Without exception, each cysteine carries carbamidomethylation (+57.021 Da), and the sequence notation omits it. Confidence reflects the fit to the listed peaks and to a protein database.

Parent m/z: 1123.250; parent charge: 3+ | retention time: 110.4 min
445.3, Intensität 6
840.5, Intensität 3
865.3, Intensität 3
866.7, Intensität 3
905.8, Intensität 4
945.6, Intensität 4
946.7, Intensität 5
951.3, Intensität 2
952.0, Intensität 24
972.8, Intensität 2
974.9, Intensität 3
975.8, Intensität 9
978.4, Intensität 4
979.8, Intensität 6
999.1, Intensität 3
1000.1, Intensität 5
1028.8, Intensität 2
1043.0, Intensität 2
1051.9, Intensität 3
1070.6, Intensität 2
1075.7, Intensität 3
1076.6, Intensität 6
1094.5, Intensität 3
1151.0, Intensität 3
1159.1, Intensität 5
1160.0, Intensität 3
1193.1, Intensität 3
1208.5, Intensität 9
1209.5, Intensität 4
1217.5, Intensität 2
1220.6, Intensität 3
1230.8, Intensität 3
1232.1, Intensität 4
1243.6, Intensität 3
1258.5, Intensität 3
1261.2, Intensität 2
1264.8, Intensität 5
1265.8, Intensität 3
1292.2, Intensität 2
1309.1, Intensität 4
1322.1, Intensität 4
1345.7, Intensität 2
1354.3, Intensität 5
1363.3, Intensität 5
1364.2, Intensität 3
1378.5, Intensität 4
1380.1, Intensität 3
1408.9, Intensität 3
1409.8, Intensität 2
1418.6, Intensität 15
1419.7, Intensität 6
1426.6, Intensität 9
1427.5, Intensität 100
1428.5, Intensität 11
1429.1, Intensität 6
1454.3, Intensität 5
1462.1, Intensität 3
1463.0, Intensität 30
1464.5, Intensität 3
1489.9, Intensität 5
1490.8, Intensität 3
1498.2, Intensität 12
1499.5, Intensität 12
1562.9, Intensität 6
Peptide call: (ac)-TTEAAPNLLVLTRHGESEWNKLNLFTGWK
Estimated probability: 90%
Intensity explained: 17%; Bond coverage: 9 of 28; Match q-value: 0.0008; From protein: Phosphoglycerate mutase (gpm1, P36623); Protein positions: 2-30; Taxon: Schizosaccharomyces pombe; Neutral mass: 3366.728 Da
Assignments:
445.3, Intensität 6 <b4>
840.5, Intensität 3 <b8>
865.3, Intensität 3 <unassigned>
866.7, Intensität 3 <unassigned>
905.8, Intensität 4 <unassigned>
945.6, Intensität 4 <unassigned>
946.7, Intensität 5 <unassigned>
951.3, Intensität 2 <unassigned>
952.0, Intensität 24 <unassigned>
972.8, Intensität 2 <unassigned>
974.9, Intensität 3 <unassigned>
975.8, Intensität 9 <unassigned>
978.4, Intensität 4 <y8>
979.8, Intensität 6 <unassigned>
999.1, Intensität 3 <unassigned>
1000.1, Intensität 5 <unassigned>
1028.8, Intensität 2 <unassigned>
1043.0, Intensität 2 <unassigned>
1051.9, Intensität 3 <unassigned>
1070.6, Intensität 2 <unassigned>
1075.7, Intensität 3 <unassigned>
1076.6, Intensität 6 <unassigned>
1094.5, Intensität 3 <unassigned>
1151.0, Intensität 3 <unassigned>
1159.1, Intensität 5 <unassigned>
1160.0, Intensität 3 <unassigned>
1193.1, Intensität 3 <unassigned>
1208.5, Intensität 9 <y20(2+)>
1209.5, Intensität 4 <unassigned>
1217.5, Intensität 2 <unassigned>
1220.6, Intensität 3 <y10>
1230.8, Intensität 3 <unassigned>
1232.1, Intensität 4 <unassigned>
1243.6, Intensität 3 <unassigned>
1258.5, Intensität 3 <unassigned>
1261.2, Intensität 2 <unassigned>
1264.8, Intensität 5 <y21(2+)>
1265.8, Intensität 3 <unassigned>
1292.2, Intensität 2 <unassigned>
1309.1, Intensität 4 <b23(2+)>
1322.1, Intensität 4 <unassigned>
1345.7, Intensität 2 <unassigned>
1354.3, Intensität 5 <unassigned>
1363.3, Intensität 5 <unassigned>
1364.2, Intensität 3 <unassigned>
1378.5, Intensität 4 <y23(2+)>
1380.1, Intensität 3 <unassigned>
1408.9, Intensität 3 <unassigned>
1409.8, Intensität 2 <unassigned>
1418.6, Intensität 15 <y24-NH3(2+)>
1419.7, Intensität 6 <unassigned>
1426.6, Intensität 9 <y24(2+)>
1427.5, Intensität 100 <unassigned>
1428.5, Intensität 11 <unassigned>
1429.1, Intensität 6 <unassigned>
1454.3, Intensität 5 <unassigned>
1462.1, Intensität 3 <unassigned>
1463.0, Intensität 30 <unassigned>
1464.5, Intensität 3 <unassigned>
1489.9, Intensität 5 <unassigned>
1490.8, Intensität 3 <unassigned>
1498.2, Intensität 12 <y26(2+)>
1499.5, Intensität 12 <unassigned>
1562.9, Intensität 6 <unassigned>

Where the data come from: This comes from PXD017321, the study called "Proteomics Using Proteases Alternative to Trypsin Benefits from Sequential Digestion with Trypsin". Organism(s): Schizosaccharomyces pombe OY26. Instrument = LTQ Orbitrap Elite; fragmentation = CID. Low-resolution MS/MS; allow 0.5 m/z on fragment masses.